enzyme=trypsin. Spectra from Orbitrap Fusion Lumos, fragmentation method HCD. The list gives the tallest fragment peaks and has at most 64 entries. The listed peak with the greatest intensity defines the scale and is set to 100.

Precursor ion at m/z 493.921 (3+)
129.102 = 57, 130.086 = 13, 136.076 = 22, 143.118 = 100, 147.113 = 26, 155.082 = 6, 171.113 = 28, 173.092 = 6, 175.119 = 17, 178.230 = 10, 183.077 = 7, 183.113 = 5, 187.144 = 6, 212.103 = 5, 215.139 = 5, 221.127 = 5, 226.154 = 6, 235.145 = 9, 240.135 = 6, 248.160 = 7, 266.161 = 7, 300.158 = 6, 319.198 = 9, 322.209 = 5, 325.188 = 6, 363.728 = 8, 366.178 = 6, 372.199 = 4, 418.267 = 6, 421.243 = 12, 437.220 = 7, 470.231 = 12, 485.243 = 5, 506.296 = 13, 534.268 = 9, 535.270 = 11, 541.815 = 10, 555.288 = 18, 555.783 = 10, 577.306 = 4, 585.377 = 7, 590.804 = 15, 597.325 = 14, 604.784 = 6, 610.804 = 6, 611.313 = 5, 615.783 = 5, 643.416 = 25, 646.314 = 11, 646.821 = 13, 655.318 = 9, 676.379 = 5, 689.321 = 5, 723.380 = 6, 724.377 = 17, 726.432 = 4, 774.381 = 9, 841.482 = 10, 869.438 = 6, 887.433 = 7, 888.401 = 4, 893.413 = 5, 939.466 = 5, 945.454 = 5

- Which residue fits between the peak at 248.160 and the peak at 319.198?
  Observed 71.038, residue mass 71.037, matched to alanine (A).

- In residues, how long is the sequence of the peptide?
  Length: 14 residues.

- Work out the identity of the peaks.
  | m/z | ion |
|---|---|
| 143.118 | a(2) |
| 129.102 | y(1)-H2O |
| 171.113 | b(2) |
| 147.113 | y(1) |
| 643.416 | y(6) |
| 555.288 | y(10)²⁺ |
| 590.804 | y(11)²⁺ |
| 506.296 | y(10)-H3PO4²⁺ |
| 130.086 | y(1)-NH3 |
| 646.821 | y(12)-H2O²⁺+i |
| 470.231 | y(8)²⁺ |
| 421.243 | y(8)-H3PO4²⁺ |
| 646.314 | y(12)-H2O²⁺ |
| 541.815 | y(11)-H3PO4²⁺ |
| 841.482 | y(8)-H3PO4 |
| 655.318 | y(12)²⁺ |
| 319.198 | y(3) |
| 363.728 | y(7)-H3PO4²⁺ |
| 437.220 | y(12)³⁺ |
| 248.160 | y(2) |
| 173.092 | internal-AT |
| 300.158 | b(3) |
| 226.154 | internal-PK |
| 418.267 | y(4) |
| 155.082 | internal-AT-H2O |
| 939.466 | y(8) |
| 322.209 | y(6)²⁺ |

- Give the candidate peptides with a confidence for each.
  GLEAGLDT[+79.9663]PKVATK - 99%